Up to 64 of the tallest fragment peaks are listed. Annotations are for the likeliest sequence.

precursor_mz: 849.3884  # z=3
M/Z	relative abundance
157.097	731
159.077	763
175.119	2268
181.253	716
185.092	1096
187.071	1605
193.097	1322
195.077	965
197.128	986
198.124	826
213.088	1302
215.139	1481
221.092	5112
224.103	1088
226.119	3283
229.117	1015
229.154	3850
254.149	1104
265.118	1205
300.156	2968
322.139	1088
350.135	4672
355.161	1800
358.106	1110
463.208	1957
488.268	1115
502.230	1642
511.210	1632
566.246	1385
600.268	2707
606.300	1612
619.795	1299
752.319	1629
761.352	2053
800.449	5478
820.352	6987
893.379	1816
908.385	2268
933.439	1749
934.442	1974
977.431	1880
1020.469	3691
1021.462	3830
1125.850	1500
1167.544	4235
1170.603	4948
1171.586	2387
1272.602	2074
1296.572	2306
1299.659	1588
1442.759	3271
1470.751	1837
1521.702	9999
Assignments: 175.119 = y1 +R; 463.208 = y3 +QC[Carbamidomethyl]; 600.268 = y4 +H; 820.352 = y6 +GY; 933.439 = y7 +I; 1020.469 = y8 +S; 1167.544 = y9 +F; 1296.572 = y10 +E; 1521.702 = y12 +PQ; 761.352 = y12++; 221.092 = b2 +YG; 350.135 = b3 +E; 502.230 = y8-NH3++; 193.097 = a2; 322.139 = a3; 159.077 = int TG; 187.071 = int GE; 197.128 = int LT-H2O; 198.124 = int PQ-CO; 215.139 = int LT; 226.119 = int PQ; 300.156 = int GEL; 355.161 = int PQE; 934.442 = y7 isotope
Best candidate: YGELTGTTAMPQEFSIGYHQC[Carbamidomethyl]R
Confidence: 0.99
Mods: carbamidomethylation on C21; Theoretical neutral mass: 2545.1366 Da; Error: +2.7 ppm; Bond coverage: 11 of 21

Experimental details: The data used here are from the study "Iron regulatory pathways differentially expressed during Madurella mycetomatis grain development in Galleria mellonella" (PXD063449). Sample species: Madurella mycetomatis. Sample conditions: strain: MM55; material: mycelia; treatment: iron limitation; time: 7 days; medium: iron-deplete yeast nitrogen base with glucose and glutamine, pH 6.5; extract: SDS lysate, FASP tryptic digest. Proteins were subjected to digestion with trypsin. For these measurements the instrument was Q Exactive and fragmentation was done by HCD.